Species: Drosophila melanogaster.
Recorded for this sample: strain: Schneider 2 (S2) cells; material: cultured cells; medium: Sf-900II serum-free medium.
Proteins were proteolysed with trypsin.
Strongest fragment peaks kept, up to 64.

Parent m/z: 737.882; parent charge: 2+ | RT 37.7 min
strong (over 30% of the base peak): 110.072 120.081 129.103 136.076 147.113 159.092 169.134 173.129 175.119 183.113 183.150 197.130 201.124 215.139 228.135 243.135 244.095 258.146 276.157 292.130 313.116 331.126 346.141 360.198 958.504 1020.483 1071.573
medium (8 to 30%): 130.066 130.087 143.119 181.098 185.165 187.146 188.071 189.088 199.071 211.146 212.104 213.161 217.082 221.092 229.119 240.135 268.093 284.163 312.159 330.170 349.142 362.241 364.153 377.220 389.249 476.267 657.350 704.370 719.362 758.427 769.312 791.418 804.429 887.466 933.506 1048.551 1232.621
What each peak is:
ion	m/z
b2	243.135
y8	1020.483
a2	215.139
y1	175.119
W immonium	159.092
y10	1232.621
y5	704.370
y6	791.418
Possible peptides:
  IELVNDSWTELR (prob. 90%)
PTMs: none
Calculated mass: 1473.7464 Da
Backbone bonds with an ion: 5 of 11
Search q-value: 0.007
Protein match: Ubiquitin-conjugating enzyme E2-22 kDa (Ubc4, P52486)
Position in protein: 29-40
Precursor neutral mass: 1473.749 Da
Residues whose order the peaks leave open: I1-E2, L3-V4, N5-D6, W8-L11